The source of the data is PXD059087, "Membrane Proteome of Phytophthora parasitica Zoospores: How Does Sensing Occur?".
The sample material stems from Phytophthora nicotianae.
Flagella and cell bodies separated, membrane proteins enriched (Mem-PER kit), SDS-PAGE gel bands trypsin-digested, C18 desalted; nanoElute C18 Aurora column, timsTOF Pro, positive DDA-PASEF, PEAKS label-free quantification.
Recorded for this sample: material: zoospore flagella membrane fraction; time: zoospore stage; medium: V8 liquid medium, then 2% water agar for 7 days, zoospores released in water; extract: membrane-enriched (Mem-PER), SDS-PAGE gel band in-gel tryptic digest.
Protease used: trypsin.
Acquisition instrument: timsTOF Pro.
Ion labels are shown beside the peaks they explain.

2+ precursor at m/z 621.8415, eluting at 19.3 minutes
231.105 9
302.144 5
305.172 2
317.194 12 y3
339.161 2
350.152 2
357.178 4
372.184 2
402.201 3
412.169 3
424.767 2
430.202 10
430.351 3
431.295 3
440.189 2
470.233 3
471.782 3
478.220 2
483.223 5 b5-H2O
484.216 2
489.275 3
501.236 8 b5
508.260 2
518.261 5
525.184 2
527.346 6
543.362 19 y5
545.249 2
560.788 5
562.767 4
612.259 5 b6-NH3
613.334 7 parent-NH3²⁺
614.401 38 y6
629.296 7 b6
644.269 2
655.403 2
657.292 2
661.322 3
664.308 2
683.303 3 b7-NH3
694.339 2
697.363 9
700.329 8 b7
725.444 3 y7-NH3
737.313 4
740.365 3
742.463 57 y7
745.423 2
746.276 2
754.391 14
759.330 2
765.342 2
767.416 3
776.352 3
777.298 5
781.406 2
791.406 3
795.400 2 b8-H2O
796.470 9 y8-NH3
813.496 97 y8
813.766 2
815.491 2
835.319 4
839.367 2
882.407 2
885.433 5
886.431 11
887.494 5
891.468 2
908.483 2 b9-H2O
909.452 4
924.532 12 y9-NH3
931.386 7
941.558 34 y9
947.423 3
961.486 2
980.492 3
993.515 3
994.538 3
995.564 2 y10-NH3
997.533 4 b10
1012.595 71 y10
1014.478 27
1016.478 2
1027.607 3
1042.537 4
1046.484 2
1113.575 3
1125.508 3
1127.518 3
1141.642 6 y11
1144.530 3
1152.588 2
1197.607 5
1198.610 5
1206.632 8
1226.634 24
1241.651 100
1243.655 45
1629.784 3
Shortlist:
#1 TEAQAQALLAAR | 0.99
Molecular formula: C52H91N17O18
Precursor mass error: -3.5 ppm
Explained intensity: 47%
Cleavages seen: 9 of 11
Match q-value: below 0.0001
Observed mass: 1241.668 Da
Residues the ladder does not order: A11-R12